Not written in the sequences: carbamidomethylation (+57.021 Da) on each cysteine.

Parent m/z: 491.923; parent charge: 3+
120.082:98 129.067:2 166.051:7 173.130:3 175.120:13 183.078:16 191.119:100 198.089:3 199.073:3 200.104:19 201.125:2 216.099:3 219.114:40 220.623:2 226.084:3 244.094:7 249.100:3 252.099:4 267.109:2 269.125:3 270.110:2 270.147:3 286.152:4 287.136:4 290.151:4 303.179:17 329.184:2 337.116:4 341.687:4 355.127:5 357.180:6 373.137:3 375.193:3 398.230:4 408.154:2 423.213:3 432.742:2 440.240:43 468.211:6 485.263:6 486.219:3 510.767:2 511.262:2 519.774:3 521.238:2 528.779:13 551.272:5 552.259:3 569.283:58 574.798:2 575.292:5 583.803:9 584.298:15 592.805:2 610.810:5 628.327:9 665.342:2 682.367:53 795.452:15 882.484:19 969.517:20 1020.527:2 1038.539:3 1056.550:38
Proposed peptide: AFAQSSSLIEHQR, probability 99%
Mods: none
Chemical formula: C63H100N20O21
Explained intensity: 87%
Bonds covered: 11 of 12
Protein: Zinc finger and SCAN domain-containing protein 22 (ZSCAN22, P10073)
Organism: Homo sapiens
Neutral mass: 1472.747 Da
Stretches of unproven order: A1-F2
Fragment annotation:
120.082 98 F immonium
129.067 2 ?
166.051 7 ?
173.130 3 internal SL-CO
175.120 13 y(1)
183.078 16 ?
191.119 100 a(2)
198.089 3 internal QS-H2O
199.073 3 ?
200.104 19 internal AQ
201.125 2 internal SL
216.099 3 internal QS
219.114 40 b(2)
220.623 2 y(3)^2
226.084 3 ?
244.094 7 ?
249.100 3 internal EH-H2O
252.099 4 ?
267.109 2 internal EH
269.125 3 internal AQS-H2O
270.110 2 ?
270.147 3 ?
286.152 4 y(2)-NH3
287.136 4 internal AQS
290.151 4 b(3)
303.179 17 y(2)
329.184 2 ?
337.116 4 ?
341.687 4 y(5)^2
355.127 5 ?
357.180 6 ?
373.137 3 ?
375.193 3 internal SSSL
398.230 4 y(6)^2
408.154 2 ?
423.213 3 y(3)-NH3
432.742 2 y(7)-H2O^2
440.240 43 y(3)
468.211 6 ?
485.263 6 y(8)^2
486.219 3 ?
510.767 2 ?
511.262 2 ?
519.774 3 y(9)-H2O^2
521.238 2 ?
528.779 13 y(9)^2
551.272 5 y(4)-H2O
552.259 3 y(4)-NH3
569.283 58 y(4)
574.798 2 ?
575.292 5 ?
583.803 9 y(10)-H2O^2
584.298 15 y(10)-NH3^2
592.805 2 y(10)^2
610.810 5 ?
628.327 9 y(11)^2
665.342 2 y(5)-NH3
682.367 53 y(5)
795.452 15 y(6)
882.484 19 y(7)
969.517 20 y(8)
1020.527 2 ?
1038.539 3 y(9)-H2O
1056.550 38 y(9)

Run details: The specimen is from Homo sapiens. Cleaved with trypsin. The fragments were produced by HCD.